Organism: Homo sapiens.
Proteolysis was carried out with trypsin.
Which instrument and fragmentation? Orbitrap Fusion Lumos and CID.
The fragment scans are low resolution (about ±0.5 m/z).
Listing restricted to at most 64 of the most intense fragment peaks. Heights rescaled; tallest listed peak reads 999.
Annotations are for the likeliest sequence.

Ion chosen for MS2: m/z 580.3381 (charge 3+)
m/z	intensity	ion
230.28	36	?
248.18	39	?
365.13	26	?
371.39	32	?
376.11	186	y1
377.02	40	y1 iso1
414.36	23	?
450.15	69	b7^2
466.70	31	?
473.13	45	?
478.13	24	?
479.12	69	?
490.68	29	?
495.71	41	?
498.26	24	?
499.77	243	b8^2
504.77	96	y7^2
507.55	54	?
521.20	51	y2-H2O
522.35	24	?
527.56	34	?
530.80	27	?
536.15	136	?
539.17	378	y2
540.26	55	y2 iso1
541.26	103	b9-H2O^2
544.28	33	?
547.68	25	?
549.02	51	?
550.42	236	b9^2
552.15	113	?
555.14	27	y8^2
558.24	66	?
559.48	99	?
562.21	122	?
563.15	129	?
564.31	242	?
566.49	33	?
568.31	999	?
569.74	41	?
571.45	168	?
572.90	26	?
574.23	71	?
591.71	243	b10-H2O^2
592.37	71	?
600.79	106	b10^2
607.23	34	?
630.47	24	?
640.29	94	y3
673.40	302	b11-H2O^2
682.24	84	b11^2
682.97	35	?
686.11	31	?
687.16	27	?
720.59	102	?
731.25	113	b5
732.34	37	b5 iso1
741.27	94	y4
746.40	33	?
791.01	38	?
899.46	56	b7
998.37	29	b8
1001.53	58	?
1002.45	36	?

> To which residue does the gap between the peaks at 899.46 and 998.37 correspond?
Measured gap 98.91 versus residue mass 99.07: a match to valine (V).

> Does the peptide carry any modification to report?
Yes, it carries a TMT 6/10/11-plex tag on the N-terminus and a TMT 6/10/11-plex tag on K12.

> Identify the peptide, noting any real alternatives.
1. [TMT6plex]-ASELTPAVTTYK[TMT6plex] 99%

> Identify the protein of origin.
Immunoglobulin G-binding protein G (spg, P06654, Streptococcus sp.), residues 289 to 300.

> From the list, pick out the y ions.
y1, y2, y3, y4, y7 and y8.

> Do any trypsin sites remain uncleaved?
No.

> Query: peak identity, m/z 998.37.
It is b8 at m/z 998.37: the first 8 residues (ASELTPAV), charge 1+.